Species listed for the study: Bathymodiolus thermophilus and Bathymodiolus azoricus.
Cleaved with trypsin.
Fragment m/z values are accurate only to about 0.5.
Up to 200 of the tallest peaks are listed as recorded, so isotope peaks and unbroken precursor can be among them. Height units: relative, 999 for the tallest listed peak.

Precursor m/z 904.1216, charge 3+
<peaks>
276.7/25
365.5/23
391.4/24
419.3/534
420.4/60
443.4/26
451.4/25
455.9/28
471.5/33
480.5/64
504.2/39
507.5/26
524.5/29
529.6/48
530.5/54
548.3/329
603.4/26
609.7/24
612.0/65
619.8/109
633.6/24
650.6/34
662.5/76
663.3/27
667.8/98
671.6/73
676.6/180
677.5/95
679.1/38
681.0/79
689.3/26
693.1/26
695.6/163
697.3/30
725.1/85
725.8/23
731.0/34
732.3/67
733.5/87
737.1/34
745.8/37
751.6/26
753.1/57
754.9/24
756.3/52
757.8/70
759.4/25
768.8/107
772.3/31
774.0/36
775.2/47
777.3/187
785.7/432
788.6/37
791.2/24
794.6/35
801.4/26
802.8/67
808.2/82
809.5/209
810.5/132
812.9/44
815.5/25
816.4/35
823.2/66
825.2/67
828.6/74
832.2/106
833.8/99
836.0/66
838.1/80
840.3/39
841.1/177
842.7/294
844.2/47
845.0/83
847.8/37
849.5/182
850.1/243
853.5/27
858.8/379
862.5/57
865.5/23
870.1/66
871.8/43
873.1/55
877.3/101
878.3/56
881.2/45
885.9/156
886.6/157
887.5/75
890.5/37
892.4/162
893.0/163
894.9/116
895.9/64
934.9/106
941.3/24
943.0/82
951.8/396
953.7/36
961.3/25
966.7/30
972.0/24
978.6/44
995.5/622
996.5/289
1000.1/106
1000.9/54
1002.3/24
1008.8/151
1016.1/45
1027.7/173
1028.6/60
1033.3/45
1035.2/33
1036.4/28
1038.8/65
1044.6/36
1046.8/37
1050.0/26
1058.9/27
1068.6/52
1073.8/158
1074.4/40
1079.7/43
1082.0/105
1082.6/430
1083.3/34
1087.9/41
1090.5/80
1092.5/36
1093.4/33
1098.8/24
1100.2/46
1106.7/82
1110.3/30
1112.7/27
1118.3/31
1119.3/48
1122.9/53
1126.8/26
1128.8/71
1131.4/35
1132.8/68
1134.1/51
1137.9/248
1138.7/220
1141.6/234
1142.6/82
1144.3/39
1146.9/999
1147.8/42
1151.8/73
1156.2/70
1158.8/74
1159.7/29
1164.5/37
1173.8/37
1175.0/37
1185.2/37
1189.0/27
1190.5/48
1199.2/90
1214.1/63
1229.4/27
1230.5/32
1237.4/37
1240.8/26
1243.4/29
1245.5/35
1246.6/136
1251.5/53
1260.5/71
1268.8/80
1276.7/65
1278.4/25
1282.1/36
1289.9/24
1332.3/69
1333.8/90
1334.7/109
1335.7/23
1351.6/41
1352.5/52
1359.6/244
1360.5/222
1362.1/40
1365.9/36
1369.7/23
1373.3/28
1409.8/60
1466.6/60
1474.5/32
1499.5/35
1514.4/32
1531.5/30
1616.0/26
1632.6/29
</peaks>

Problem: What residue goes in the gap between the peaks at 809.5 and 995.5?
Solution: The spacing comes out at 186.0. That corresponds to tryptophan (W), residue mass 186.1.

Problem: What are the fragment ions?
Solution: 419.3 [y3+], 548.3 [y4+], 695.6 [y5+], 809.5 [y6+], 995.5 [y7+], 1245.5 [y9+], 1359.6 [y10+], 785.7 [y12++], 842.7 [y13++], 892.4 [y14++], 1199.2 [y19++], 815.5 [b7+], 1027.7 [b9+], 619.8 [b11++], 676.6 [b12++], 733.5 [b13++], 777.3 [b14++], 858.8 [b15++], 951.8 [b16++], 1008.8 [b17++], 1082.0 [b18++], 1146.9 [b19++], 1246.6 [y20-H2O++], 1333.8 [b12-H2O+], 849.5 [b15-H2O++], 1137.9 [b19-H2O++], 1141.6 [b10+ or y8-NH3+], 420.4 [y3+ 13C], 810.5 [y6+ 13C], 996.5 [y7+ 13C], 1028.6 [b9+ 13C], 1360.5 [y10+ 13C]

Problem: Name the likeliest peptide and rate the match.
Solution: SILSNYHIVNPINSYWNFEPFR
ID confidence: 99%
Other contenders: n/a

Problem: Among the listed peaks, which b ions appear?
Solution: b7, b9, b11, b12, b13, b14, b15, b16, b17, b18 and b19.

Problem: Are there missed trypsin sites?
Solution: None present.

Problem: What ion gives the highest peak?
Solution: The ion observed at m/z 1146.9 is b19++. It represents the first 19 residues (SILSNYHIVNPINSYWNFE), charge 2+.